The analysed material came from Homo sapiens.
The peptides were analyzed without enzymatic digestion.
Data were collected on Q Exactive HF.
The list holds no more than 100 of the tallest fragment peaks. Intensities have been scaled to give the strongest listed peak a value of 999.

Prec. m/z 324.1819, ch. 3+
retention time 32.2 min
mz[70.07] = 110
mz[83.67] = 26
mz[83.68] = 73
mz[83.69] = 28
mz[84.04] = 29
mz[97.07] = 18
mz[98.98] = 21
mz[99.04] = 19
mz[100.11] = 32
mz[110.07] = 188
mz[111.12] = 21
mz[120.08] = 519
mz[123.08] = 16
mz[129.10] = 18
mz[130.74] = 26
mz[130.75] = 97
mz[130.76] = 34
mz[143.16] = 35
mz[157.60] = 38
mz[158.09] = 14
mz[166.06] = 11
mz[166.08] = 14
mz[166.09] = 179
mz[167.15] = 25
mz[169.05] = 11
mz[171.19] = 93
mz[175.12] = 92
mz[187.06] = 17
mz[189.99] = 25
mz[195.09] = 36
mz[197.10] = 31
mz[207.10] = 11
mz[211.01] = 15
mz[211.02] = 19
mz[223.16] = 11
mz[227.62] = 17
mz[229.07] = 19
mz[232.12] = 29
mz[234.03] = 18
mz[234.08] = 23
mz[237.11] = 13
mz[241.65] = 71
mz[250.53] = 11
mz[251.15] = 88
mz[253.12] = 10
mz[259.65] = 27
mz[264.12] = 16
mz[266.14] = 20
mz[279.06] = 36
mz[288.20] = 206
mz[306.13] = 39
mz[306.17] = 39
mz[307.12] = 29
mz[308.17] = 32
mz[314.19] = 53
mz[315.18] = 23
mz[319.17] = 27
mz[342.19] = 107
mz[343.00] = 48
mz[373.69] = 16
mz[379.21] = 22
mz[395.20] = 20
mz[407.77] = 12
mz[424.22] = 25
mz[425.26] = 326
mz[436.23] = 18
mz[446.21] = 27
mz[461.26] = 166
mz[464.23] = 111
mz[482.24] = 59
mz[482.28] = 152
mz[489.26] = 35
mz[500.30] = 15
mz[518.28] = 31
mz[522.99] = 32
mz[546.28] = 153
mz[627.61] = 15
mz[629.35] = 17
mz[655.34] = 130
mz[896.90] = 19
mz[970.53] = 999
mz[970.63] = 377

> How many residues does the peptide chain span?
9 amino acid residues.

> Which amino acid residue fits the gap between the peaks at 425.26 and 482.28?
The spacing of 57.02 matches glycine (G), whose residue mass is 57.02.

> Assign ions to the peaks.
175.12 [y1 +R] | 288.20 [y2 +L] | 425.26 [y3 +H] | 482.28 [y4 +G] | 241.65 [y4(2+)] | 629.35 [y5 +F] | 315.18 [y5(2+)] | 379.21 [y7(2+) +GA] | 342.19 [b4] | 489.26 [b5 +F] | 546.28 [b6 +G] | 158.09 [y1-NH3] | 197.10 [b2-NH3] | 314.19 [a4] | 461.26 [a5] | 518.28 [a6] | 970.53 [precursor] | 308.17 [GHL internal] | 110.07 [imm H] | 120.08 [imm F]

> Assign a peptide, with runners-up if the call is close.
#1 GRGAFGHLR | 99%

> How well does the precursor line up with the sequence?
The computed m/z is 324.1825; the error is therefore -1.9 ppm.